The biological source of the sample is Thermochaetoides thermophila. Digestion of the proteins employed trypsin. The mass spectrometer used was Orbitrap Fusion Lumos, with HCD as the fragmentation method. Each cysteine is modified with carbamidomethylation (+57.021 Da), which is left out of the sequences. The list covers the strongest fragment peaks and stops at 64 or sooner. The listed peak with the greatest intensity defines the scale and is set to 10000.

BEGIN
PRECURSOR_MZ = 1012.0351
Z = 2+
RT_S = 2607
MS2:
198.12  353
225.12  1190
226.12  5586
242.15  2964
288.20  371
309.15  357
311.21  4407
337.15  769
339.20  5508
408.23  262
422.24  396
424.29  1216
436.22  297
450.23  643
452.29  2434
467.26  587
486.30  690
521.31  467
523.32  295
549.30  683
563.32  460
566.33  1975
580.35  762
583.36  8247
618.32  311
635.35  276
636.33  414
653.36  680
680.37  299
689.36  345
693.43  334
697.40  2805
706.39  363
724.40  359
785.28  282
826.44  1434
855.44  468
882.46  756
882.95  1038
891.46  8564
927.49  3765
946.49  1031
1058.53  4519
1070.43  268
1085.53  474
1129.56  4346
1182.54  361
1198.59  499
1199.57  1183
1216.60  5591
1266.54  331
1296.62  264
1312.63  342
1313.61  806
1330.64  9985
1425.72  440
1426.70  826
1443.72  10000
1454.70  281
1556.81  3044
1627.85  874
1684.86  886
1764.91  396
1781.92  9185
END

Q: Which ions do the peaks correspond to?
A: 198.12 internal QP-CO, 225.12 b2-NH3, 226.12 internal QP, 242.15 b2, 288.20 y2, 309.15 internal NPP, 311.21 a3, 339.20 b3, 450.23 b5-NH3, 452.29 internal PGAIL, 467.26 b5, 486.30 y4, 563.32 b6-NH3, 566.33 y5-NH3, 580.35 b6, 583.36 y5, 680.37 y6-NH3, 693.43 b7, 697.40 y6, 826.44 y7, 882.46 y17-H2O^2, 882.95 y17-NH3^2, 891.46 y17^2, 927.49 y8, 946.49 y18-H2O^2, 1058.53 y9, 1129.56 y10, 1198.59 y11-H2O, 1199.57 y11-NH3, 1216.60 y11, 1312.63 y12-H2O, 1313.61 y12-NH3, 1330.64 y12, 1425.72 y13-H2O, 1426.70 y13-NH3, 1443.72 y13, 1556.81 y14, 1627.85 y15, 1684.86 y16, 1764.91 y17-NH3, 1781.92 y17

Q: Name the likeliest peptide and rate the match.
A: {"IQPGAILNSAMTENPPTLR": "99%"}

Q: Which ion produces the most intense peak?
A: m/z 1443.72 is assigned as y13, that is, the last 13 residues (LNSAMTENPPTLR), charge 1+.

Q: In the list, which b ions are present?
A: b2, b3, b5, b6 and b7.

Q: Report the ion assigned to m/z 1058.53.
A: The peak at m/z 1058.53 is the ion y9, which here means the last 9 residues (MTENPPTLR), charge 1+.

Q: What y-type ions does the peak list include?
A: y2, y4, y5, y6, y7, y8, y9, y10, y11, y12, y13, y14, y15, y16 and y17.